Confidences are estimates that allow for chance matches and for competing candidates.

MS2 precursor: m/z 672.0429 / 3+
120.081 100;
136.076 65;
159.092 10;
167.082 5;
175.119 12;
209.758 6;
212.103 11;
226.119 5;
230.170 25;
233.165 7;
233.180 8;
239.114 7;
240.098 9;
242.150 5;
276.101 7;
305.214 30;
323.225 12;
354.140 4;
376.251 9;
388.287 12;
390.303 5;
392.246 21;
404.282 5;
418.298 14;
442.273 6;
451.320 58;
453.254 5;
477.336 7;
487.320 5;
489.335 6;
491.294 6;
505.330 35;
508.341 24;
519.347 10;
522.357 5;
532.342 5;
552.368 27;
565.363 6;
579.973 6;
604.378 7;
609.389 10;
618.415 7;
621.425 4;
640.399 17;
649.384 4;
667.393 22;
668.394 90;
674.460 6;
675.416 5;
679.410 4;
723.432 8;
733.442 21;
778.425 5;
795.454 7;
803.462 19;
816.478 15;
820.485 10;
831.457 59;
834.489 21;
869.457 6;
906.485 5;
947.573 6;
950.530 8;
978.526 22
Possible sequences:
1. [+304.2071]-SLYYFIQQDTK[+304.2071] [firm]
Formula: C82[13C]14H146N16[15N]4O26; Theoretical neutral mass: 2013.1068 Da; Error: +0.0 ppm; Share of listed intensity explained: 62%; Observed mass: 2013.107 Da; Order not fixed by the main ion series: I6-Q7
Interpreted peaks: 451.320 y1; 552.368 y2; 667.393 y3; 795.454 y4; 392.246 b1; 505.330 b2; 668.394 b3; 831.457 b4; 978.526 b5; 649.384 y3-H2O; 778.425 y4-NH3; 906.485 y5-NH3; 453.254 y5-H2O++; 487.320 b2-H2O; 477.336 a2; 640.399 a3; 803.462 a4; 950.530 a5; 242.150 int(IQ); 120.081 imm F; 136.076 imm Y; 305.214 cleaved tag
Probably mixed in: [+304.2071]-LTVDTIFVPNTGK[+304.2071]/3 at m/z 671.73, with 508.341 y2; 519.347 b2; 609.389 y3; 618.415 b3; 723.432 y4; 733.442 b4; 820.485 y5; 834.489 b5; 947.573 b6

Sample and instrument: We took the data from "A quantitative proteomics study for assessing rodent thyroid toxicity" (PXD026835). Origin (species): Rattus norvegicus. Experimental condition: strain: Wistar (RjHan:WI), male; material: liver; fraction: 1. The protein sample was treated with trypsin for digestion. Acquired on Q Exactive HF with HCD.